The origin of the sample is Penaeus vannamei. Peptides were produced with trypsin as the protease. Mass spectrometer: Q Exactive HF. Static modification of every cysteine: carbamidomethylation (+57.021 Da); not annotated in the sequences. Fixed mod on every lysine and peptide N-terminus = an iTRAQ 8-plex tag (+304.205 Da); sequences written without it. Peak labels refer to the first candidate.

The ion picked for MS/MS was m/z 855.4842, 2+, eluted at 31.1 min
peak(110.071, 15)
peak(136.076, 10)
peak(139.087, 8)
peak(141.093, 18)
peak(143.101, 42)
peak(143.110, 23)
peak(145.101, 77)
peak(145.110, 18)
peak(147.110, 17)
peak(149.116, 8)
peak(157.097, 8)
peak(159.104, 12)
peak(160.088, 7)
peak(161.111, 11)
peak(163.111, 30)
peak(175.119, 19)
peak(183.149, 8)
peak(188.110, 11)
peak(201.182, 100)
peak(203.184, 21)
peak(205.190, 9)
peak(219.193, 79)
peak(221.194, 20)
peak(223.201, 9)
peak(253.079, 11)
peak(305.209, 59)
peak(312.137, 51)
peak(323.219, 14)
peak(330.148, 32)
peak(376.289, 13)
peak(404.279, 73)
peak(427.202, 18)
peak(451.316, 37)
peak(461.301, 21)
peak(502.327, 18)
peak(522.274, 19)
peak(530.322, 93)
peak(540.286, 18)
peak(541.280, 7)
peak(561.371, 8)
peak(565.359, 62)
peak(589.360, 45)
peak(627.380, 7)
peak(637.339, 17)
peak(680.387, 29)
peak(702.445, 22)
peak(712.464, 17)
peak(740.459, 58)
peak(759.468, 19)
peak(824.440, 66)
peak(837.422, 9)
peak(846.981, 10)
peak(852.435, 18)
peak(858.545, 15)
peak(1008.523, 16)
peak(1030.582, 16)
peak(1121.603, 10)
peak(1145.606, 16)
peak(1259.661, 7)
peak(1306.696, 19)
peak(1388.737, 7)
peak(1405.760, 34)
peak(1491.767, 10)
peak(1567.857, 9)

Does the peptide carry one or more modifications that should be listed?
Yes, this peptide has deamidation on N9.

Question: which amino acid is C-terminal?
Lysine (K).

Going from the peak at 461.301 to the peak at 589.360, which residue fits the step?
Gap 128.059: glutamine (Q), residue mass 128.059.

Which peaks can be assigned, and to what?
404.28 b1
565.36 y2
305.21 tag ion
589.36 b3
451.32 y1
680.39 y3
702.45 b4
461.30 b2
759.47 b5
1306.70 y10
852.44 y5
1008.52 y7
1030.58 b8
1145.61 b9
376.29 a1
1121.60 y8
561.37 a3
1259.66 b10

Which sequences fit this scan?
VGQLGVGDN[Deamidated]NK
Estimated probability: 99%

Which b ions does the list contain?
b1, b2, b3, b4, b5, b8, b9 and b10.

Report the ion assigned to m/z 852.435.
m/z 852.435 corresponds to y5, i.e. the last 5 residues (GDNNK), charge 1+.